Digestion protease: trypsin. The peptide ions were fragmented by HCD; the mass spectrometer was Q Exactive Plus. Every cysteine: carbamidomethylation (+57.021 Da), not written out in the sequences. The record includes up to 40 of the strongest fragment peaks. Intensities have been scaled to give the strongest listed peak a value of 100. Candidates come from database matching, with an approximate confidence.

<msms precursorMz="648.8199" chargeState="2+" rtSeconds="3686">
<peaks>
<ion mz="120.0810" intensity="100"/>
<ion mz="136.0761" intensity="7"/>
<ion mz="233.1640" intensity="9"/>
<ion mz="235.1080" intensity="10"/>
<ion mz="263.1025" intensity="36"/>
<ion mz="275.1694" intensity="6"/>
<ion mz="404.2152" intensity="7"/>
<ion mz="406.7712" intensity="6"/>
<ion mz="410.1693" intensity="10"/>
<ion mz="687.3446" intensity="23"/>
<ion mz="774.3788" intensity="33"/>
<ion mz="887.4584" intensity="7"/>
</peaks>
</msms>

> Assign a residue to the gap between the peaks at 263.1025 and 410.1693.
A gap of 147.0668 fits phenylalanine (F), residue mass 147.0684.

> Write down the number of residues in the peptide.
The peptide is 11 residues long.

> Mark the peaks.
275.1694 (y3); 404.2152 (y4); 687.3446 (y6); 774.3788 (y7); 887.4584 (y8); 263.1025 (b2); 410.1693 (b3); 235.1080 (a2); 120.0810 (Imm-F)

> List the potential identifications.
FDFLSPWEGAK
Certainty: 99%

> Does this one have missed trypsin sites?
The peptide contains none.

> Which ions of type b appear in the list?
b2 and b3.

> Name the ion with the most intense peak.
That peak, m/z 120.0810, is Imm-F: the immonium ion of phenylalanine.

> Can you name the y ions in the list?
y3, y4, y6, y7 and y8.